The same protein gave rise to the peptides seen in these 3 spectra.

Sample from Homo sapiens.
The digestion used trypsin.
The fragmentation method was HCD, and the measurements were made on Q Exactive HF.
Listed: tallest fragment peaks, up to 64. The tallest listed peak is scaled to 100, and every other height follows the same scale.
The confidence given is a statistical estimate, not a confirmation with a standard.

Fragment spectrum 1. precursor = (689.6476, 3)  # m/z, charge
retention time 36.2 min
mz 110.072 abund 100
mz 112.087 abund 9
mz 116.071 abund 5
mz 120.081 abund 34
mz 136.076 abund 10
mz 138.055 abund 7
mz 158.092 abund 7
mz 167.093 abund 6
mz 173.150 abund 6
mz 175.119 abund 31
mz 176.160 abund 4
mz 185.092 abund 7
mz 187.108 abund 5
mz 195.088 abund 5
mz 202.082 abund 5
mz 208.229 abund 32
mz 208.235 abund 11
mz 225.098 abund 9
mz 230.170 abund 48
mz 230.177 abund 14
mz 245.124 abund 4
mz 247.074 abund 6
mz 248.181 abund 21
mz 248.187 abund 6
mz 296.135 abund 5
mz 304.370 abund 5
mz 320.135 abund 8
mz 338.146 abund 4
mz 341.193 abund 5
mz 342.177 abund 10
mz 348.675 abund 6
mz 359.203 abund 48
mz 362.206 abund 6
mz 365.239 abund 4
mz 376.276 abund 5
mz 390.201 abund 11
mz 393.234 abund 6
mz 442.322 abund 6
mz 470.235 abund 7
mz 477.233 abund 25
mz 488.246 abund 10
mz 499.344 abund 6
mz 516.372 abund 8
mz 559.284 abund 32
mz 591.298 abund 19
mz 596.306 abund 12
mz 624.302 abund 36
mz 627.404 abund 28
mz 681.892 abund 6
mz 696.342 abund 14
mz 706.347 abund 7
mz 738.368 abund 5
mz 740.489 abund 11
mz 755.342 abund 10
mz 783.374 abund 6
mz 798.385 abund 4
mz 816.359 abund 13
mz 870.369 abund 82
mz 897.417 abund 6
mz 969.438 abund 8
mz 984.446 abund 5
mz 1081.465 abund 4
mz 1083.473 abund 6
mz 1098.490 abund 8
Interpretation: [TMT6plex]-C[Carbamidomethyl]SFMDVNSNSHAEPSR, probability 99%
Matched peaks: 110.072 [immonium H]; 112.087 [immonium R-NH3]; 120.081 [immonium F]; 158.092 [y1-NH3]; 175.119 [y1]; 185.092 [int. PS]; 202.082 [int. NS]; 225.098 [int. SH]; 230.170 [intact tag]; 245.124 [y2-NH3]; 247.074 [int. MD]; 296.135 [int. SHA]; 320.135 [int. HAE-H2O]; 338.146 [int. HAE]; 341.193 [y3-H2O]; 342.177 [y3-NH3]; 348.675 [y6++]; 359.203 [y3]; 362.206 [a1]; 390.201 [b1]; 470.235 [y4-H2O]; 477.233 [b2]; 488.246 [y4]; 559.284 [y5]; 596.306 [a3]; 624.302 [b3]; 696.342 [y6]; 755.342 [b4]; 783.374 [y7]; 870.369 [b5]; 897.417 [y8]; 969.438 [b6]; 984.446 [y9]; 1081.465 [y10-NH3]; 1083.473 [b7]; 1098.490 [y10]

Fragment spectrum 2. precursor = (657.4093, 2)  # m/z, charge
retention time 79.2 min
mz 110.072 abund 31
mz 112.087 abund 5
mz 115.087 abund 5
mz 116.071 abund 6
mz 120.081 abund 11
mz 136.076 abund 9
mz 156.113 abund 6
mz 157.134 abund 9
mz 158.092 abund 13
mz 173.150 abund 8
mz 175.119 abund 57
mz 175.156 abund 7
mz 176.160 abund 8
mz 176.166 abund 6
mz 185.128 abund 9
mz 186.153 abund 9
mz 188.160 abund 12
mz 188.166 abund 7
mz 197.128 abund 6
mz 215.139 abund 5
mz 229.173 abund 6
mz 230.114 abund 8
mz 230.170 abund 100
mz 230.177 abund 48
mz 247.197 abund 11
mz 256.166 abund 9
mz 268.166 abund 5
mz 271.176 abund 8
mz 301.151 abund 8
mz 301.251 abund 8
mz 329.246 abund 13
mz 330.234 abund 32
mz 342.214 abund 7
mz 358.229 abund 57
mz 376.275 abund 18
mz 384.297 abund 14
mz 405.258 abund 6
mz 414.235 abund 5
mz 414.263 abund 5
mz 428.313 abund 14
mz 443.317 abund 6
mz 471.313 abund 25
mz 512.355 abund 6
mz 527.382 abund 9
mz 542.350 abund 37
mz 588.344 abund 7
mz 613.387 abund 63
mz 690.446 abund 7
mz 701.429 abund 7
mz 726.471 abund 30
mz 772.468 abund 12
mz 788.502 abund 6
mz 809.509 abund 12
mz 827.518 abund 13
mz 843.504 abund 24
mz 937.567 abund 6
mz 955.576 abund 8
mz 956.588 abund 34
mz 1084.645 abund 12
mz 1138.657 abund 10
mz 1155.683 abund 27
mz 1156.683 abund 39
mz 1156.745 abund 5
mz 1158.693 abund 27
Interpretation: [TMT6plex]-QLAALTQAIR, probability 99%
Matched peaks: 112.087 [immonium R-NH3]; 157.134 [int. LA-CO]; 158.092 [y1-NH3]; 175.119 [y1]; 185.128 [int. LA]; 197.128 [int. LT-H2O]; 215.139 [int. LT]; 230.114 [int. TQ]; 230.170 [intact tag]; 256.166 [int. LAA]; 271.176 [y2-NH3]; 301.151 [int. TQA]; 330.234 [a1]; 342.214 [y3-NH3]; 358.229 [b1]; 414.235 [int. ALTQ]; 443.317 [a2]; 471.313 [b2]; 542.350 [b3]; 588.344 [y5]; 613.387 [b4]; 701.429 [y6]; 726.471 [b5]; 772.468 [y7]; 809.509 [b6-H2O]; 827.518 [b6]; 843.504 [y8]; 937.567 [b7-H2O]; 955.576 [b7]; 956.588 [y9]

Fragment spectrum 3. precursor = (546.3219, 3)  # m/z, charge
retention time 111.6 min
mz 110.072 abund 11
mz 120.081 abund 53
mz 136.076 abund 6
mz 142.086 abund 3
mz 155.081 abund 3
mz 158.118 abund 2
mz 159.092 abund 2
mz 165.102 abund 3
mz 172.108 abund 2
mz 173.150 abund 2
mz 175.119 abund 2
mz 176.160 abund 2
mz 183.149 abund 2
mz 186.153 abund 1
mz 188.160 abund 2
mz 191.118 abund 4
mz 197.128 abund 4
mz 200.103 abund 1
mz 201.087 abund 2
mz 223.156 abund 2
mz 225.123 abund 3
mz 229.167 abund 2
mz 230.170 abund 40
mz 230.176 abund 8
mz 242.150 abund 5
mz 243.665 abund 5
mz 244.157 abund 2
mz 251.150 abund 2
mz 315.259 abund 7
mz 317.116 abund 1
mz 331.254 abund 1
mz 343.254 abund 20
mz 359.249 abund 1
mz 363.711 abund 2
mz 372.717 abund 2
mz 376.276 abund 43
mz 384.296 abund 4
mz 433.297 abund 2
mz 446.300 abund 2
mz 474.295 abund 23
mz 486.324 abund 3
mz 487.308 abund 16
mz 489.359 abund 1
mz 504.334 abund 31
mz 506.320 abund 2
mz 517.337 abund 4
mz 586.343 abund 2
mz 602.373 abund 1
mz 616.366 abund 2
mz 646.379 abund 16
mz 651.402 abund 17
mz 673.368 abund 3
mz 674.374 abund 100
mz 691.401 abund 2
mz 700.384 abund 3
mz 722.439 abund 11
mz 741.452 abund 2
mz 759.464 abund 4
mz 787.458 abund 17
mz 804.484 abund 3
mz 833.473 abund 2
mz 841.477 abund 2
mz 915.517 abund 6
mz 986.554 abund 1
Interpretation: [TMT6plex]-IMAELQAFQK[TMT6plex], probability 99%
Matched peaks: 120.081 [immonium F]; 172.108 [int. QA-CO]; 200.103 [int. QA]; 201.087 [int. AE]; 230.170 [intact tag]; 242.150 [int. LQ]; 244.157 [y2-NH3++]; 315.259 [a1]; 343.254 [b1]; 359.249 [y1-NH3]; 376.276 [y1]; 446.300 [a2]; 474.295 [b2]; 486.324 [y2-H2O]; 487.308 [y2-NH3]; 504.334 [y2]; 517.337 [a3]; 646.379 [a4]; 651.402 [y3]; 674.374 [b4]; 722.439 [y4]; 759.464 [a5]; 787.458 [b5]; 833.473 [y5-NH3]; 915.517 [b6]; 986.554 [b7]

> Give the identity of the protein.
Sickle tail protein homolog (KIAA1217, Q5T5P2).